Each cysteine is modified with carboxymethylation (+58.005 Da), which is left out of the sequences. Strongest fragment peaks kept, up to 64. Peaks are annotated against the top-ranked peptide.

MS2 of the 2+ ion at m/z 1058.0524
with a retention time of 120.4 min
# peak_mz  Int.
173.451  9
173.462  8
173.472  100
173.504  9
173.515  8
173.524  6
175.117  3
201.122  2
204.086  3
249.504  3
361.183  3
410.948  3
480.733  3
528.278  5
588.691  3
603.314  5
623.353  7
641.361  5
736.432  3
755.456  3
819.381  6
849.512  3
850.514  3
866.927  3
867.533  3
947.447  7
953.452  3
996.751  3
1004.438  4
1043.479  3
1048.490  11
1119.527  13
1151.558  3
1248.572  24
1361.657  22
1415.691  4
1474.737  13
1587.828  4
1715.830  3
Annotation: y1 +R (175.12), y3 +AD (361.18), y5 +LE (603.31), y7 +TD (819.38), y8 +Q (947.45), y9 +T (1048.49), y10 +A (1119.53), y11 +E (1248.57), y12 +L (1361.66), y13 +L (1474.74), y14 +L (1587.83), b2 +SL (201.12), b5 +AQQ (528.28), b6 +L (641.36), b8 +LL (867.53), b6-H2O (623.35), b7-H2O (736.43), b8-H2O (849.51), b8-NH3 (850.51)
Putative peptide: SLAQQLLLEATQTDLEADR
Posterior probability: 99%
Formula: C89H151N25O34
Theoretical neutral mass: 2114.0855 Da
Share of listed intensity explained: 44%
Measured neutral mass: 2114.090 Da
Order not shown by the fragments: S1-L2, A3-Q5, T13-D14, L15-E16, A17-D18

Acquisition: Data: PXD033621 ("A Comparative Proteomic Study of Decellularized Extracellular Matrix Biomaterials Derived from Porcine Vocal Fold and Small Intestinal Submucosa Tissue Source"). Sample source (organism): Sus scrofa. The sample: material: vocal fold; treatment: decellularized. Digestion enzyme: trypsin. The instrument in this experiment was Orbitrap Fusion.